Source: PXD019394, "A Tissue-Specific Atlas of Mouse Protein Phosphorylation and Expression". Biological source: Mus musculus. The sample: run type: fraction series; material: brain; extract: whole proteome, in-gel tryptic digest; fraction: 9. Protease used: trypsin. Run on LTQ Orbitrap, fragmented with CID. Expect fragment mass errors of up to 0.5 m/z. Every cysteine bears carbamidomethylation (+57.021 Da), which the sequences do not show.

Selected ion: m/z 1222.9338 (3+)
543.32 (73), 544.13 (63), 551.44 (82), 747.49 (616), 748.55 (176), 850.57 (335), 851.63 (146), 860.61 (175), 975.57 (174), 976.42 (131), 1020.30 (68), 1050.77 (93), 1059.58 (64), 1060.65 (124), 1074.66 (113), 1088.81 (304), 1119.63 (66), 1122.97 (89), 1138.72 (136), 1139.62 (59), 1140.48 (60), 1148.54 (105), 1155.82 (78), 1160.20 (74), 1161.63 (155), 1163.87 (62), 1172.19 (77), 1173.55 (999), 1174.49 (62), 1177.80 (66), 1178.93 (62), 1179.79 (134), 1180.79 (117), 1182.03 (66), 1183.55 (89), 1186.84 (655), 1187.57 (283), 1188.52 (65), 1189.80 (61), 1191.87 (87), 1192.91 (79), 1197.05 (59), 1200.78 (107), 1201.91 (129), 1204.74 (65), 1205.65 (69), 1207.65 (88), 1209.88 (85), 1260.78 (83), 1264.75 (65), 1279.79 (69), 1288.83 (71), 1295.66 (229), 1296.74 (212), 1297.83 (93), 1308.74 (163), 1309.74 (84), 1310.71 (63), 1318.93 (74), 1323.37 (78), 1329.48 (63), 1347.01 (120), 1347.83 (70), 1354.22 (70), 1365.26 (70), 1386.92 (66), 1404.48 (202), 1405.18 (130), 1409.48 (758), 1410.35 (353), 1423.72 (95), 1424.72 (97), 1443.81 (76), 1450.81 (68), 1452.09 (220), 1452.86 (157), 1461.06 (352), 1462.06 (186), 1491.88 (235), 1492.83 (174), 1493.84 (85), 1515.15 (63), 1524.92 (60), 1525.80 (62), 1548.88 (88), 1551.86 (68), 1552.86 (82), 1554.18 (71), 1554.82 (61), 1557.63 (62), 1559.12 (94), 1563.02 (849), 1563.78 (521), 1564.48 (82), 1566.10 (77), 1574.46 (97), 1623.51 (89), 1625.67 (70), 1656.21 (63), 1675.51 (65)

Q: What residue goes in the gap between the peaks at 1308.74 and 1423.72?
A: Subtraction gives 114.98, which matches the residue mass of aspartate (D) (115.03).

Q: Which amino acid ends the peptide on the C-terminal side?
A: It is lysine (K).

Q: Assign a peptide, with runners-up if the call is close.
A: KNNWPPLPSNFPVGPCFYQDFSVDIPVEFQK (99%)

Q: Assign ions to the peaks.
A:
y4: 551.44
y6 +PV: 747.49
y7 +I: 860.61
y8 +D: 975.57
y9 +V: 1074.66
y10 +S: 1161.63
y11 +F: 1308.74
y12 +D: 1423.72
y13 +Q: 1551.86
y18(2+): 1088.81
y20(2+) +PV: 1186.84
y24(2+): 1409.48
y27(2+) +PPL: 1563.02
b4: 543.32
b7 +PPL: 850.57
b10 +PSN: 1148.54
b11 +F: 1295.66
b13 +PV: 1491.88
b14 +G: 1548.88
b19(2+): 1122.97
b23(2+): 1347.01
b24(2+) +D: 1404.48
b25(2+) +I: 1461.06
b27(2+) +PV: 1559.12
b28(2+) +E: 1623.51
y6 M+1: 748.55
b7 M+1: 851.63
y8 M+1: 976.42
b11 M+1: 1296.74
y11 M+1: 1309.74
y12 M+1: 1424.72
b13 M+1: 1492.83

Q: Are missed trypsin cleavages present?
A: 1 skipped, after K1.

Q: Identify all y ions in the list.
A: y4, y6, y7, y8, y9, y10, y11, y12, y13, y18, y20, y24 and y27.

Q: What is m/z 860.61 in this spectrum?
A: m/z 860.61 is identified as y7, representing the last 7 residues (IPVEFQK), charge 1+.

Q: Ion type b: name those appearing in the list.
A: b4, b7, b10, b11, b13, b14, b19, b23, b24, b25, b27 and b28.